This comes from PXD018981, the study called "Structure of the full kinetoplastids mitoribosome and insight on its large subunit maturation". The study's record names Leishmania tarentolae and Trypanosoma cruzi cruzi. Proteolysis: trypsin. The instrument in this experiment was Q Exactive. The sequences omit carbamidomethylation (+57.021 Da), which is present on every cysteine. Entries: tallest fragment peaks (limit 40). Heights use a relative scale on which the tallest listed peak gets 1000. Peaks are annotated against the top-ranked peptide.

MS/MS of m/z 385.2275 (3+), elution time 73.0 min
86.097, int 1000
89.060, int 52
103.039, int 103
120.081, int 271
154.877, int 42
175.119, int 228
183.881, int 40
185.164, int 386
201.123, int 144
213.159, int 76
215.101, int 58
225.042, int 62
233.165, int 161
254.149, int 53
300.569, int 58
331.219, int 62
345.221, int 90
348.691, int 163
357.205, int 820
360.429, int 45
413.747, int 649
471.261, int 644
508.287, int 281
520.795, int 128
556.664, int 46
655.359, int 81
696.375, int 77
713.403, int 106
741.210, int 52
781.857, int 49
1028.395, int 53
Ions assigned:
mz,ion
175.119,y1 +R
331.219,y2 +R
713.403,y6
357.205,y6++
413.747,y7++ +L
471.261,y8++ +D
520.795,y9++ +V
213.159,b2 +LV
696.375,y6-NH3
348.691,y6-NH3++
185.164,a2
215.101,internal-VD
254.149,internal-PGV
86.097,immonium L/I
Suggested sequence: LVDLPGVERR - 99%
Mass error: -0.7 ppm
Matched intensity: 73%
Backbone bonds with an ion: 6 of 9
Measured neutral mass: 1152.661 Da
Order not shown by the fragments: P5-E8